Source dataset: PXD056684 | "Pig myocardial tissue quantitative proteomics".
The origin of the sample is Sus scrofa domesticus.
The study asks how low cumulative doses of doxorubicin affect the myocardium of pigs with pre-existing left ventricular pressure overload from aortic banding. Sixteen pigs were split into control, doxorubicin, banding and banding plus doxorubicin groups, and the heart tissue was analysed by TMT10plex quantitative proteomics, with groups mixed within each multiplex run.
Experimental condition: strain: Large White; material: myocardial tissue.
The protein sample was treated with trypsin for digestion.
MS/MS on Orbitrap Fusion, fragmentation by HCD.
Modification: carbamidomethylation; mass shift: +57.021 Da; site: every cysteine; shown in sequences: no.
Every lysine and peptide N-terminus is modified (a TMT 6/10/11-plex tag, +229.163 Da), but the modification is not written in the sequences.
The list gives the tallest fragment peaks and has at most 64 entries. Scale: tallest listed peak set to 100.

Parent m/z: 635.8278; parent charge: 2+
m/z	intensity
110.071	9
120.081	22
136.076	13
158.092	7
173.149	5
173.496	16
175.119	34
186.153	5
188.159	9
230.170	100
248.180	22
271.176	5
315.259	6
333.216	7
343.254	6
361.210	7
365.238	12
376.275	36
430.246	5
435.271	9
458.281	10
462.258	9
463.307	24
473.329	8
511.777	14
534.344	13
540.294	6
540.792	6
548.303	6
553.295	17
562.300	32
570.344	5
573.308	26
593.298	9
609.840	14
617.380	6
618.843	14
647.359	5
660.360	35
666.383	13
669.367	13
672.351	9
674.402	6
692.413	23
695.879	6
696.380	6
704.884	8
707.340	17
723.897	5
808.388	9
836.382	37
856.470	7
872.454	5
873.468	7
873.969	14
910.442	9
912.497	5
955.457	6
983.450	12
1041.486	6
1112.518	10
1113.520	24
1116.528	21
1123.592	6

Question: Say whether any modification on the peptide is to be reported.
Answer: No, nothing to report.

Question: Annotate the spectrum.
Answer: {"175.119": "y1", "435.271": "y3", "910.442": "y7", "361.210": "b1", "462.258": "b2", "593.298": "b3", "707.340": "b4", "836.382": "b5", "983.450": "b6", "158.092": "y1-NH3", "271.176": "y2-NH3", "333.216": "a1", "808.388": "a5", "955.457": "a6", "120.081": "immonium F", "230.170": "cleaved tag"}

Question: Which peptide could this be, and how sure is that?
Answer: MTMNEFLR - 99%